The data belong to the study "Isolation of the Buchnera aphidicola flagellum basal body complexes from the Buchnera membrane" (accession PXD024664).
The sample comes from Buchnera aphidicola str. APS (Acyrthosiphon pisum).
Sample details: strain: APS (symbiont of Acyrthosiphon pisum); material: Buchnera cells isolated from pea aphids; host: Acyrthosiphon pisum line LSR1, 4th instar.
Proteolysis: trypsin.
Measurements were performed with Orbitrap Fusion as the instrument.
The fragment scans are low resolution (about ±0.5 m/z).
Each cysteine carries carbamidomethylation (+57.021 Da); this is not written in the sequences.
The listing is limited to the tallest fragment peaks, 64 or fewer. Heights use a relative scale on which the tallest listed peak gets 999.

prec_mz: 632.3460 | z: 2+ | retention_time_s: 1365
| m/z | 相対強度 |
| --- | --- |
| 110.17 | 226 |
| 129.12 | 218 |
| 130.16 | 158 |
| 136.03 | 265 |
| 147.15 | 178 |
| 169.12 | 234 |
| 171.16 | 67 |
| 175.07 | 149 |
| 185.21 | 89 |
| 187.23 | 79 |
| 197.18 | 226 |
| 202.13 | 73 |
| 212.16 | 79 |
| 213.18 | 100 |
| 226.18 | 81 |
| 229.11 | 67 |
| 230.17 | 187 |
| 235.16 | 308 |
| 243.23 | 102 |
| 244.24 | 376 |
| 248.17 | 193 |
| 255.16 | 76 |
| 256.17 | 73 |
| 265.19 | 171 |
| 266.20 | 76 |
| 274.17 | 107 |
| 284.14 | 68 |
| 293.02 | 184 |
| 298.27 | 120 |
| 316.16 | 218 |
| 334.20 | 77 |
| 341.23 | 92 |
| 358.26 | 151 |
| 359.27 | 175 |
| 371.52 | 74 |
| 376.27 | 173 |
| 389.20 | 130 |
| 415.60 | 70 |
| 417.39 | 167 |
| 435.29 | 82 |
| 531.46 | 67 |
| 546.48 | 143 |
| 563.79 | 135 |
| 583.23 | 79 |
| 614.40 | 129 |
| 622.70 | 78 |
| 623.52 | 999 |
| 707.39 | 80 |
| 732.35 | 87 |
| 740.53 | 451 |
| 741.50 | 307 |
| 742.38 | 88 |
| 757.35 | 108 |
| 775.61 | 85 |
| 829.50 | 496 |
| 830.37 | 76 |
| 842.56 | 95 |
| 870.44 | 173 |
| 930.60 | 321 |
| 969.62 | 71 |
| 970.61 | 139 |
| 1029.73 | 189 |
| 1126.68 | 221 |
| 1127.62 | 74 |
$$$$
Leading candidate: HPVTPWGIQTK
Confidence: 0.60
Lower-ranked matches: HPVTPWGLQTK - 0.35
Fragment ions (best match):
623.52 → precursor-H2O++
829.50 → y7+
930.60 → y8+
235.16 → b2+
1126.68 → y10+
129.12 → y1-H2O+
316.16 → b3-H2O+
248.17 → y2+
1029.73 → y9+
230.17 → y2-H2O+
147.15 → y1+
359.27 → y3-NH3+
376.27 → y3+
870.44 → b8-H2O+
417.39 → b4-H2O+
358.26 → y3-H2O+
546.48 → y5+
563.79 → y10++
757.35 → b7-H2O+
732.35 → y6+
435.29 → b4+
334.20 → b3+
830.37 → y7+ isotope
1127.62 → y10+ isotope